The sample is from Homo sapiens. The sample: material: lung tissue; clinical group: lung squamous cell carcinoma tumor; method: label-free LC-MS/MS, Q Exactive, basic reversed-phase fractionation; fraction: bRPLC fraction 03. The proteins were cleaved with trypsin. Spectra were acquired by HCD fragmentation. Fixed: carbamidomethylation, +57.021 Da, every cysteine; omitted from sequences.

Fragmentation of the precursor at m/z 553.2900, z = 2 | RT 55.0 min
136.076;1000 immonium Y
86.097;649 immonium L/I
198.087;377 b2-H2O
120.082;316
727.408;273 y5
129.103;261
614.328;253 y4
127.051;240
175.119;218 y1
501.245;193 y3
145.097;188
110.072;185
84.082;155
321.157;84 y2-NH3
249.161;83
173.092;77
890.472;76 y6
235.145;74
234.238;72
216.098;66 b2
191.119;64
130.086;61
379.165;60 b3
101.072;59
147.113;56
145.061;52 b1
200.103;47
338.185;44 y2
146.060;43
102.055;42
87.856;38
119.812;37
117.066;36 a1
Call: [Carbamyl]-TAYLLYYR (99%)
Elemental formula: C53H76N12O14; Backbone bonds with an ion: 7 of 7; Protein match: Ubiquitin carboxyl-terminal hydrolase 10 (USP10, Q14694); Location: 786-793; Protein's organism: Homo sapiens; Precursor neutral mass: 1104.565 Da; Order not fixed by the main ion series: none